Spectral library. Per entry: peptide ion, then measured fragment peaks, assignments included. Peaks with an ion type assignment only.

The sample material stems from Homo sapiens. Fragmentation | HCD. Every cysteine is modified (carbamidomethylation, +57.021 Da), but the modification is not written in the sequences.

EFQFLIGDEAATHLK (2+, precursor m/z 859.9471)
101.07 4426 "Imm-Q"
110.07 927 "Imm-H"
120.08 2322 "Imm-F"
147.11 913 "y1"
248.14 1168 "int FQ-CO"
249.12 3159 "a2"
251.15 1680 "int HL"
259.11 2907 "b2-H2O"
260.20 997 "y2"
261.16 565 "int FL"
276.13 3073 "int FQ"
277.12 1732 "b2"
387.17 8940 "b3-H2O"
389.22 1431 "int QFL"
397.26 3486 "y3"
405.18 4917 "b3"
423.20 711 "int FQF"
498.30 1866 "y4"
534.23 1737 "b4-H2O"
552.25 1521 "b4"
569.34 1706 "y5"
640.38 1102 "y6"
769.42 1653 "y7"
884.45 1130 "y8"
941.47 9999 "y9"
1054.55 6010 "y10"
1167.64 2539 "y11"
1314.71 1632 "y12"
Confidence: 0.99

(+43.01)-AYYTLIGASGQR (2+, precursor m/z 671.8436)
136.08 9999 "Imm-Y"
175.12 1200 "y1"
187.14 369 "int TL-CO"
199.18 601 "int LI-CO"
215.14 656 "int TL"
227.18 804 "int LI"
247.11 836 "int YT-H2O"
265.12 581 "int YT"
278.11 5000 "b2"
299.14 479 "int YY-CO"
327.13 397 "int YY"
360.20 705 "y3"
410.17 2610 "int YYT-H2O"
428.18 628 "int YYT"
441.18 1494 "b3"
447.23 1092 "y4"
518.27 1147 "y5"
524.21 4863 "b4-H2O"
542.23 796 "b4"
558.26 699 "y6-NH3"
575.29 8852 "y6"
637.30 853 "b5-H2O"
688.37 6567 "y7"
801.46 3032 "y8"
902.51 5097 "y9"
1047.55 409 "y10-H2O"
1065.57 1356 "y10"
Confidence: 0.99

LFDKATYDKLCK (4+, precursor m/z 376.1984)
120.08 9999 "Imm-F"
129.10 9463 "y1-H2O"
130.09 1295 "y1-NH3"
136.08 4645 "Imm-Y"
147.11 2623 "y1"
233.16 739 "a2"
244.13 2166 "b4-NH3 2+"
289.13 787 "y2-H2O"
307.14 4310 "y2"
315.17 746 "int DKA"
413.71 1032 "y6 2+"
420.23 2465 "y3"
462.23 822 "int FDKA"
499.75 982 "y8 2+"
548.32 1417 "y4"
563.80 937 "y9 2+"
621.31 1219 "y10 2+"
663.35 1933 "y5"
826.41 1200 "y6"
927.46 1188 "y7"
998.49 1940 "y8"
Confidence: 0.99